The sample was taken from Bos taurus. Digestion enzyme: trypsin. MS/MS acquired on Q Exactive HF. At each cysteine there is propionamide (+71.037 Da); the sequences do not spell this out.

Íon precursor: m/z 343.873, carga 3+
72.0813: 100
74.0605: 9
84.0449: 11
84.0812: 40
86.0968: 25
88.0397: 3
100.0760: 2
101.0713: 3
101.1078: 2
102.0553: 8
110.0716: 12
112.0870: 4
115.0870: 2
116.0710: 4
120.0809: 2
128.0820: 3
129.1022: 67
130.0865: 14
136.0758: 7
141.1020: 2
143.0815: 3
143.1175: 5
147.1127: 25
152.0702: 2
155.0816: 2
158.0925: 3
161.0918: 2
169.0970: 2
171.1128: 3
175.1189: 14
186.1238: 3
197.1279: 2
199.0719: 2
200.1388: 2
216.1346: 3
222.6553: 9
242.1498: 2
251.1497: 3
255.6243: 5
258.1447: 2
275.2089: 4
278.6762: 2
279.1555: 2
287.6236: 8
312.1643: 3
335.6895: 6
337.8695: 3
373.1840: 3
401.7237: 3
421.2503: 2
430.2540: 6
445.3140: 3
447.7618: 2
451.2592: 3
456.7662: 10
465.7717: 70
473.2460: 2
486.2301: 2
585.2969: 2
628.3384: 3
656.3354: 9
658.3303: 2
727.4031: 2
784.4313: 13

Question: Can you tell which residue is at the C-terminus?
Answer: It is lysine (K).

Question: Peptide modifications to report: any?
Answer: No, there is none to report.

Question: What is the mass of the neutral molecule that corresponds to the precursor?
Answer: In daltons, 1028.597, from (m/z − 1.00728) × 3.

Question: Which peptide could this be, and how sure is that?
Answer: VAREEGLKK [high, 95%]

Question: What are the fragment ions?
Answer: 72.0813 immonium V, 74.0605 y1(2+), 84.0449 immonium E-H2O, 84.0812 immonium K-NH3, 86.0968 immonium L/I, 101.1078 immonium K, 102.0553 immonium E, 112.0870 immonium R-NH3, 129.1022 y1-H2O, 130.0865 y1-NH3, 143.1175 a2, 147.1127 y1, 171.1128 b2, 275.2089 y2, 278.6762 y5-H2O(2+), 337.8695 precursor-H2O(3+), 421.2503 y7-H2O(2+), 430.2540 y7(2+), 445.3140 y4, 456.7662 y8-H2O(2+), 465.7717 y8(2+), 486.2301 int AREE, 585.2969 b5

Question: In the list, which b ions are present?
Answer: b2 and b5.

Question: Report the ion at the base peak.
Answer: The peak at m/z 72.0813 is the ion immonium V, which here means the immonium ion of valine.

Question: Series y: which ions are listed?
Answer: y1, y2, y4, y7 and y8.